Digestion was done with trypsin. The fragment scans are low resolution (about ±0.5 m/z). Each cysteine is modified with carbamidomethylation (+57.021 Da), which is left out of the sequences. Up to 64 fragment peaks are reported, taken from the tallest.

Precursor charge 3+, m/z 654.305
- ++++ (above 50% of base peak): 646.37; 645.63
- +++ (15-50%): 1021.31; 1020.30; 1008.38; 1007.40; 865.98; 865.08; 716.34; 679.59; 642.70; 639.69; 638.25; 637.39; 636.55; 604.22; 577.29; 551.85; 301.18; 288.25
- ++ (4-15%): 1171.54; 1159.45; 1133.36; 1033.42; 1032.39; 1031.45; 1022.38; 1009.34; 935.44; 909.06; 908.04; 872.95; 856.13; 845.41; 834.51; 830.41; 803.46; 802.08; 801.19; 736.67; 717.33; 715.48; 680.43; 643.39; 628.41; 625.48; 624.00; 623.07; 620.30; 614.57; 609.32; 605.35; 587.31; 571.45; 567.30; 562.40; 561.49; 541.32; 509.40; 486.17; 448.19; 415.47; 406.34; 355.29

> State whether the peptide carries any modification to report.
No modification to report.

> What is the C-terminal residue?
K, lysine.

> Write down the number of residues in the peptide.
Length: 17 residues.

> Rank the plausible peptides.
TMKENPTQSDIETMHAK
Conf.: near certain
Competing matches: none in contention

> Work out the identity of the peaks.
355.29 y3 | 486.17 y4 | 587.31 y5 | 716.34 y6 | 1031.45 y9 | 1159.45 y10 | 736.67 y13^2 | 801.19 y14^2 | 865.08 y15^2 | 604.22 b5 | 509.40 b9^2 | 908.04 b16^2 | 406.34 y7-18^2 | 856.13 y15-18^2 | 605.35 b5 13C | 717.33 y6 13C

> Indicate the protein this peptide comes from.
Receptor protein-tyrosine kinase (A0A8W8M852), residues 992 to 1008; number of other genes with the same peptide: 1.